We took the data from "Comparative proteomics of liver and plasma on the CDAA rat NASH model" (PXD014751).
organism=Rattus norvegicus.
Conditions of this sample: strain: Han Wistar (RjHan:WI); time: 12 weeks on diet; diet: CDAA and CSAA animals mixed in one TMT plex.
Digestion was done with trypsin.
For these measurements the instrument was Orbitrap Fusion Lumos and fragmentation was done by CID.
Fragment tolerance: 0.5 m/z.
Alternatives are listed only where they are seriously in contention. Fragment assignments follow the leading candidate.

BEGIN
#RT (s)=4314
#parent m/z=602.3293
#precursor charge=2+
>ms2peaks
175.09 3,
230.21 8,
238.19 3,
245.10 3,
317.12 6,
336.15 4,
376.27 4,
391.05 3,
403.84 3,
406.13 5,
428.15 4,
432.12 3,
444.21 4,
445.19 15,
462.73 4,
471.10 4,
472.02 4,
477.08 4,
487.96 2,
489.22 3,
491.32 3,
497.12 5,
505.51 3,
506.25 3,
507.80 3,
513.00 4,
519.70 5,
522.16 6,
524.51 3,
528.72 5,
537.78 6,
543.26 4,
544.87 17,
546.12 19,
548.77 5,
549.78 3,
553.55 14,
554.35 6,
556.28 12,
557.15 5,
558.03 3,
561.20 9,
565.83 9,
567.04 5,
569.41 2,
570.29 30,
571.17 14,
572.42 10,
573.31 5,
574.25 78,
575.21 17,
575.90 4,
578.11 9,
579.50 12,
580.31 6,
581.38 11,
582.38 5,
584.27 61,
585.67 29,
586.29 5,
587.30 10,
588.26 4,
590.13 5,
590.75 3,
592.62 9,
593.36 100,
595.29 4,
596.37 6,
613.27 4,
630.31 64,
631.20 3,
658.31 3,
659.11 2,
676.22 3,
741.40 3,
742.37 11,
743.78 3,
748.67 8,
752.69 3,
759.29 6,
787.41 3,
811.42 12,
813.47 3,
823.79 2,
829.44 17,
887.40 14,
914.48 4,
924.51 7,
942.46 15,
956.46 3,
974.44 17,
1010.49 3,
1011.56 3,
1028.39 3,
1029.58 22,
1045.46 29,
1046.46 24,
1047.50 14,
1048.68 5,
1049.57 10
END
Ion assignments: y1 (175.09), y2-NH3 (245.10), b1 (317.12), b2-NH3 (428.15), b2 (445.19), a3 (546.12), b3-H2O (556.28), b3 (574.25), b3 isotope (575.21), precursor-H2O 2+ (593.36), y6-NH3 (613.27), y6 (630.31), y6 isotope (631.20), y7-H2O (741.40), b5 (742.37), y7 (759.29), b6-H2O (811.42), b6 (829.44), y8 (887.40), a7 (914.48), b7-H2O (924.51), b7 (942.46), b8 (1029.58)
Proposed peptide: (+229.16)-SQEPASLSR (prob. 99%)
Calculated mass: 1202.6458 Da
Precursor mass error: -1.5 ppm
Matched intensity: 43%
Bond coverage: 7 of 8
Observed mass: 1202.644 Da
Order not shown by the fragments: P4-A5